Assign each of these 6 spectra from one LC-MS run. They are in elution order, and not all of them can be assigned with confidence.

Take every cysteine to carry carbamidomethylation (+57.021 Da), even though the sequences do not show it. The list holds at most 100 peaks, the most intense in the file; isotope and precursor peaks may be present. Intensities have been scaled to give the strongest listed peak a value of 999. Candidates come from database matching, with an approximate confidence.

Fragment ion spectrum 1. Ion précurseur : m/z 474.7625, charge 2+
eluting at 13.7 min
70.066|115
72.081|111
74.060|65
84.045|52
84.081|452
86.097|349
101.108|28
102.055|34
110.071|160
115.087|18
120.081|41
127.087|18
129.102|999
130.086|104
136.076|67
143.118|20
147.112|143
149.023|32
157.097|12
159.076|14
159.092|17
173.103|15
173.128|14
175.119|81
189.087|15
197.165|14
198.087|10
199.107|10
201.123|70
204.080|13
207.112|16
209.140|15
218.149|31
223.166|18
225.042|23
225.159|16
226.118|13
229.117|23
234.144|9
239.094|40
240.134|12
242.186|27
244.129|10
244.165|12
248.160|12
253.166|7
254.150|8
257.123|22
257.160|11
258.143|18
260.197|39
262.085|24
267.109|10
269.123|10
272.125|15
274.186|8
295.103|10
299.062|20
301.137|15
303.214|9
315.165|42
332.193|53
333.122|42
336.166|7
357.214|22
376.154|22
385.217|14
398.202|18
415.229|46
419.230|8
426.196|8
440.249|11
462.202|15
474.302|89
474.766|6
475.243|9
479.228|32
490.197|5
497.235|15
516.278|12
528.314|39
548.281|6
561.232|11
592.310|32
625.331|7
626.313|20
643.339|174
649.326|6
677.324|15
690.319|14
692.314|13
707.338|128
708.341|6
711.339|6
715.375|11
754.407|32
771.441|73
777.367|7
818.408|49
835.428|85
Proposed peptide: LKDIM[+15.9949]NAK 99%
Chemical formula: C40H73N11O13S; Theoretical neutral mass: 947.5110 Da
Marked peaks: [(147.112, "y1"), (218.149, "y2"), (332.193, "y3"), (479.228, "y4"), (592.310, "y5"), (707.338, "y6"), (835.428, "y7"), (242.186, "b2"), (357.214, "b3"), (129.102, "y1-18"), (130.086, "y1-17"), (201.123, "y2-17"), (315.165, "y3-17"), (415.229, "y4-64"), (462.202, "y4-17"), (528.314, "y5-64"), (643.339, "y6-64"), (818.408, "y7-17"), (225.159, "b2-17"), (333.122, "int M[+15.9949]NA"), (376.154, "int DIM[+15.9949]"), (490.197, "int DIM[+15.9949]N"), (84.081, "imm. K-17"), (86.097, "imm. L/I"), (101.108, "imm. K"), (708.341, "y6 iso1")]

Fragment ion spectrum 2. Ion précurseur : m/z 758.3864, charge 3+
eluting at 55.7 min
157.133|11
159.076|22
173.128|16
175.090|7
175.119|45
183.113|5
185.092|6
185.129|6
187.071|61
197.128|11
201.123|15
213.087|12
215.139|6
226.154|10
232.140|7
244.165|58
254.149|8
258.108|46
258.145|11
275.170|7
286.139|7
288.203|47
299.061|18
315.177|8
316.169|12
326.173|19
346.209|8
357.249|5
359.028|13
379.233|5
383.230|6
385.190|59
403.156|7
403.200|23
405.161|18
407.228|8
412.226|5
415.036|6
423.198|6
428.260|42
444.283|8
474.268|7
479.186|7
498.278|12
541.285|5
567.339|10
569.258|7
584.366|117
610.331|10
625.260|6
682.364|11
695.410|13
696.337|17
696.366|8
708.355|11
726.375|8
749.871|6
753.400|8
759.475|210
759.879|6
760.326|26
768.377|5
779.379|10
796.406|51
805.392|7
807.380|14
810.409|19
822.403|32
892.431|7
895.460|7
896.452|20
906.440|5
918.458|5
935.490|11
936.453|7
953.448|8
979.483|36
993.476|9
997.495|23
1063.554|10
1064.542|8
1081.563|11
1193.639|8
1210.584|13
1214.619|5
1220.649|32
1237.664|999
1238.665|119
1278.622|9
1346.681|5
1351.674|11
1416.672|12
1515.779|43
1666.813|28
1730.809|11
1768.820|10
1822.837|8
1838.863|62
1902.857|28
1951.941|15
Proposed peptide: KLESTHAETVNQLNSFQAQK 90%
Chemical formula: C97H157N29O34; Theoretical neutral mass: 2272.1448 Da
Marked peaks: [(275.170, "y2"), (346.209, "y3"), (474.268, "y4"), (708.355, "y6"), (822.403, "y7"), (935.490, "y8"), (1063.554, "y9"), (696.366, "b6"), (896.452, "b8"), (997.495, "b9"), (1210.584, "b11"), (726.375, "b13^2+"), (258.145, "y2-17"), (805.392, "y7-17"), (403.200, "y7-17^2+"), (918.458, "y8-17"), (541.285, "b5-18"), (979.483, "b9-18")]

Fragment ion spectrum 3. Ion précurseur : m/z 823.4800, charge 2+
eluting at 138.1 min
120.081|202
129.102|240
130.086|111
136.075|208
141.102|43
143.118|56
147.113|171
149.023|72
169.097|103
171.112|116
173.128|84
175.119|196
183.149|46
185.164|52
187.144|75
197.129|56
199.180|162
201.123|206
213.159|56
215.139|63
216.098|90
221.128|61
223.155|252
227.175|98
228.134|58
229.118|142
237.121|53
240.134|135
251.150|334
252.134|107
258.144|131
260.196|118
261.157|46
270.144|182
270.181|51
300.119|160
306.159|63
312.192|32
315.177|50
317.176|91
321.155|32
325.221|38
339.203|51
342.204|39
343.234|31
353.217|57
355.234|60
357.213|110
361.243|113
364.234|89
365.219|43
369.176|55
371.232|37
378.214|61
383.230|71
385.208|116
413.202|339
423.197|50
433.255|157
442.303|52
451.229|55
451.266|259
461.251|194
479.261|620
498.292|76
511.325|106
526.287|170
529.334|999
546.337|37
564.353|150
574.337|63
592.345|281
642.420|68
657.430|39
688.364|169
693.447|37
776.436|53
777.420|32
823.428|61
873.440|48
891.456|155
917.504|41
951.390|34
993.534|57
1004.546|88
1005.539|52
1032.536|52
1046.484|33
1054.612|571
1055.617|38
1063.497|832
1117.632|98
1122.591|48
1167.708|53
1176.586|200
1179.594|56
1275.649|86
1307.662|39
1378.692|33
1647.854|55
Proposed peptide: EVLHLPSDIIPATLK 99%
Chemical formula: C76H128N18O22; Theoretical neutral mass: 1644.9451 Da; Protein: Putative 40s ribosomal protein S10 (G4VIL3); Organism: Schistosoma mansoni
Marked peaks: [(147.113, "y1"), (260.196, "y2"), (361.243, "y3"), (529.334, "y5"), (642.420, "y6"), (1054.612, "y10"), (1167.708, "y11"), (229.118, "b2"), (342.204, "b3"), (479.261, "b4"), (592.345, "b5"), (776.436, "b7"), (891.456, "b8"), (1004.546, "b9"), (1117.632, "b10"), (129.102, "y1-18"), (130.086, "y1-17"), (343.234, "y3-18"), (511.325, "y5-18"), (461.251, "b4-18"), (574.337, "b5-18"), (873.440, "b8-18"), (201.123, "a2"), (451.266, "a4"), (564.353, "a5"), (252.134, "int PAT-18"), (270.144, "int PAT"), (300.119, "int PSD"), (364.234, "int LHL"), (383.230, "int IPAT"), (413.202, "int LPSD"), (526.287, "int PSDII"), (1055.617, "y10 iso1")]

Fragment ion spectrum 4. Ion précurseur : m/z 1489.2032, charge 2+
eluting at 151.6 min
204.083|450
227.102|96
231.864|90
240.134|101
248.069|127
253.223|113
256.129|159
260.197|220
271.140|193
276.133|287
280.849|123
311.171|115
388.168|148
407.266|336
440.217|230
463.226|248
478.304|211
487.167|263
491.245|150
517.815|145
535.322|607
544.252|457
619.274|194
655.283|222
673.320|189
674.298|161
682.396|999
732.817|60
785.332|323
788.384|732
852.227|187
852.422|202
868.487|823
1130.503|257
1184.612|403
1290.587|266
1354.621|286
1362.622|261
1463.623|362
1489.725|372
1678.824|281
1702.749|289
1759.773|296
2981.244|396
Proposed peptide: GNVPASCKEENLTYTEGCVSVFGAFLK 90%
Chemical formula: C130H201N33O43S2; Theoretical neutral mass: 2976.3997 Da
Marked peaks: [(260.197, "y2"), (407.266, "y3"), (478.304, "y4"), (535.322, "y5"), (682.396, "y6"), (868.487, "y8"), (1184.612, "y11"), (1678.824, "y15"), (271.140, "b3"), (256.129, "int PAS"), (276.133, "int FGA"), (311.171, "int NVP"), (544.252, "int PASCK")]

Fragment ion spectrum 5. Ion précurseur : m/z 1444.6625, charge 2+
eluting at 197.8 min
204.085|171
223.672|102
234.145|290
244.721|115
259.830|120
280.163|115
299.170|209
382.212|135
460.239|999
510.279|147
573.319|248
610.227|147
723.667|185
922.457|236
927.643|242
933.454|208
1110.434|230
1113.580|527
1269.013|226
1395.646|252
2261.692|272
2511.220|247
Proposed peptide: NALTDLIQGYSGDM[+15.9949]ENDIFSDLPESK 60%; else other 40%
Marked peaks: [(234.145, "y2"), (460.239, "y4"), (573.319, "y5"), (922.457, "y8"), (299.170, "b3"), (382.212, "b4-18")]

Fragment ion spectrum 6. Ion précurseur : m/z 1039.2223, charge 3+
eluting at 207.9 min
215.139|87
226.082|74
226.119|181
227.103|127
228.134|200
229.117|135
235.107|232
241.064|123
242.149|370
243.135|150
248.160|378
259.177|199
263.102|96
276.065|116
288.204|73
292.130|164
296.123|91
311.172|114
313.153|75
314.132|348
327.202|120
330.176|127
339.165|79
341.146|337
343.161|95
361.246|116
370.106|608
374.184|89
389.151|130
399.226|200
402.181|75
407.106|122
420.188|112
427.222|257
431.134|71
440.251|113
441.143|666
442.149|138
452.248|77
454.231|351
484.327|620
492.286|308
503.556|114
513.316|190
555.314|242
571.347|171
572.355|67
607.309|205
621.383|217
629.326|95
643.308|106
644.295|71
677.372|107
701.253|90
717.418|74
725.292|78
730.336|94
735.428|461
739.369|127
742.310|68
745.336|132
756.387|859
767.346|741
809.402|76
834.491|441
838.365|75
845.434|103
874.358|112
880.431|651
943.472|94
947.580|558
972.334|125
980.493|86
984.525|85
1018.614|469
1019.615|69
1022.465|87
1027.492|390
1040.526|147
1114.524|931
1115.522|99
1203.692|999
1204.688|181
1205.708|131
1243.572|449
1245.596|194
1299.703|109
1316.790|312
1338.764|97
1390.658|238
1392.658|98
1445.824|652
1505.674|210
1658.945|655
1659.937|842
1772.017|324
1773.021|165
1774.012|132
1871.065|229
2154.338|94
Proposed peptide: LAGCPENLYQVVLGGVEIGQALVNHPLVR 90%
Chemical formula: C139H227N39O40S; Theoretical neutral mass: 3114.6648 Da; Protein: Aldedh domain-containing protein (G4VAZ9); Organism: Schistosoma mansoni
Marked peaks: [(484.327, "y4"), (621.383, "y5"), (735.428, "y6"), (834.491, "y7"), (947.580, "y8"), (1018.614, "y9"), (1203.692, "y11"), (1316.790, "y12"), (1445.824, "y13"), (1658.945, "y16"), (1772.017, "y17"), (1871.065, "y18"), (242.149, "b3"), (402.181, "b4"), (742.310, "b7"), (1245.596, "b11"), (725.292, "b7-17"), (838.365, "b8-17"), (374.184, "a4"), (228.134, "int LGG"), (327.202, "int QVV"), (341.146, "int PEN"), (343.161, "int GGVE"), (399.226, "int GVEI"), (454.231, "int PENL"), (1019.615, "y9 iso1"), (1204.688, "y11 iso1"), (1659.937, "y16 iso1"), (1773.021, "y17 iso1"), (1774.012, "y17 iso2")]

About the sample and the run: The sample was sourced from Schistosoma mansoni. Sample conditions: material: male head; time: adult, 45 days after mouse infection; sex: male. The sample was digested using trypsin.